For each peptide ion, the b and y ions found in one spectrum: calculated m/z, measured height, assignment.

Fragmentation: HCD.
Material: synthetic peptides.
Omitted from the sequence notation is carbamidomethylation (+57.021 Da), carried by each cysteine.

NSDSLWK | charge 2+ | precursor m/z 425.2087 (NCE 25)
- {735.367, 100} (y6)
- {703.305, 1} (b6)
- {648.335, 98} (y5)
- {533.308, 76} (y4)
- {446.276, 23} (y3)
- {404.141, 3} (b4)
- {368.187, 4} (y6^2+)
- {333.192, 79} (y2)
- {317.109, 4} (b3)
- {202.082, 33} (b2)
- {147.113, 53} (y1)

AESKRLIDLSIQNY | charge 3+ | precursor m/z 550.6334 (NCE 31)
- {1226.710, 12} (b11)
- {1113.626, 20} (b10)
- {1026.594, 10} (b9)
- {913.510, 18} (b8)
- {798.483, 11} (b7)
- {734.910, 14} (b13^2+)
- {677.888, 31} (b12^2+)
- {613.859, 45} (b11^2+)
- {572.315, 3} (b5)
- {557.317, 100} (b10^2+)
- {513.801, 20} (b9^2+)
- {457.259, 16} (b8^2+)
- {399.745, 3} (b7^2+)
- {296.124, 31} (y2)
- {288.119, 3} (b3)
- {201.087, 20} (b2)
- {182.081, 63} (y1)

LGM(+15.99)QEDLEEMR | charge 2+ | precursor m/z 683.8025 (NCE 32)
- {1253.514, 39} (y10)
- {1049.457, 96} (y8)
- {932.403, 7} (b8)
- {921.398, 100} (y7)
- {792.356, 100} (y6)
- {677.329, 71} (y5)
- {598.750, 12} (y9^2+)
- {564.245, 62} (y4)
- {435.202, 42} (y3)
- {339.168, 20} (y5^2+)
- {318.148, 29} (b3)
- {306.159, 63} (y2)
- {175.119, 93} (y1)
- {171.113, 48} (b2)

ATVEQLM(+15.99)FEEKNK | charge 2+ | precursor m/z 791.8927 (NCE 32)
- {1311.625, 60} (y10)
- {1182.582, 63} (y9)
- {1054.524, 100} (y8)
- {941.440, 97} (y7)
- {794.404, 100} (y6)
- {789.381, 7} (b7)
- {705.850, 60} (y11^2+)
- {656.316, 53} (y10^2+)
- {642.346, 30} (b6)
- {591.795, 17} (y9^2+)
- {529.262, 33} (b5)
- {518.293, 63} (y4)
- {401.203, 53} (b4)
- {389.251, 63} (y3)
- {272.160, 20} (b3)
- {261.156, 97} (y2)
- {173.092, 60} (b2)
- {147.113, 27} (y1)

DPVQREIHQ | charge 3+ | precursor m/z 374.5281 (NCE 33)
- {909.490, 2} (y7)
- {838.442, 2} (b7)
- {810.422, 6} (y6)
- {725.358, 1} (b6)
- {682.363, 7} (y5)
- {526.262, 2} (y4)
- {503.775, 10} (y8^2+)
- {455.249, 75} (y7^2+)
- {405.714, 44} (y6^2+)
- {363.182, 9} (b6^2+)
- {341.685, 10} (y5^2+)
- {312.155, 2} (b3)
- {284.135, 29} (y2)
- {213.087, 13} (b2)
- {147.076, 100} (y1)

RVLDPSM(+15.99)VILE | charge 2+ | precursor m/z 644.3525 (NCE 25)
- {1140.645, 10} (b10)
- {1027.560, 100} (b9)
- {914.476, 77} (b8)
- {815.408, 35} (b7)
- {804.417, 3} (y7)
- {668.373, 3} (b6)
- {570.826, 24} (b10^2+)
- {514.284, 67} (b9^2+)
- {484.288, 15} (b4)
- {473.297, 2} (y4)
- {457.742, 76} (b8^2+)
- {408.208, 17} (b7^2+)
- {374.229, 5} (y3)
- {369.261, 5} (b3)
- {261.145, 62} (y2)
- {148.060, 14} (y1)